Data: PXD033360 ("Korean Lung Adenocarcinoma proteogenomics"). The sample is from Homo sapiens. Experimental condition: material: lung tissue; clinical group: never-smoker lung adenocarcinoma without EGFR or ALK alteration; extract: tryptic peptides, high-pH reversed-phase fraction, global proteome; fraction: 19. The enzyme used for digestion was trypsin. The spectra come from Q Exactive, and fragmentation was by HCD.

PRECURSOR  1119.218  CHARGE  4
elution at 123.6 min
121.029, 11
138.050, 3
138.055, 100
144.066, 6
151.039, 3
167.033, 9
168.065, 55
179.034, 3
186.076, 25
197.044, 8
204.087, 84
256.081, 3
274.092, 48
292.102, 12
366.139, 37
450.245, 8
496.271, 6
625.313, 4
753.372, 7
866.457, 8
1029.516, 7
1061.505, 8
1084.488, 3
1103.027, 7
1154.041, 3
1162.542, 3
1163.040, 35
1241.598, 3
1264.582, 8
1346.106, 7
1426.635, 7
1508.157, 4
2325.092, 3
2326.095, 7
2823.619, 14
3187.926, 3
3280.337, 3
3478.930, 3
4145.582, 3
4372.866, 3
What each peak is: 138.055: oxonium HexNAc fragment, 144.066: oxonium HexNAc fragment, 168.065: oxonium HexNAc-2H2O, 186.076: oxonium HexNAc-H2O, 204.087: oxonium HexNAc, 274.092: oxonium NeuAc-H2O, 292.102: oxonium NeuAc, 366.139: oxonium HexHexNAc, 450.245: y3, 496.271: b2, 625.313: b3, 753.372: b5, 866.457: b6, 1029.516: b7, 1061.505: Y0 2+, 1163.040: Y1 2+, 1241.598: b9, 1264.582: Y2 2+, 1426.635: Y4 2+, 2325.092: Y1, 2326.095: Y1 iso1
Likeliest peptide: [+229.1629]-EHEGAIYPDNTTDFQR, glycosylated (about 2352 Da of glycan, composition uncertain), fairly high, 90%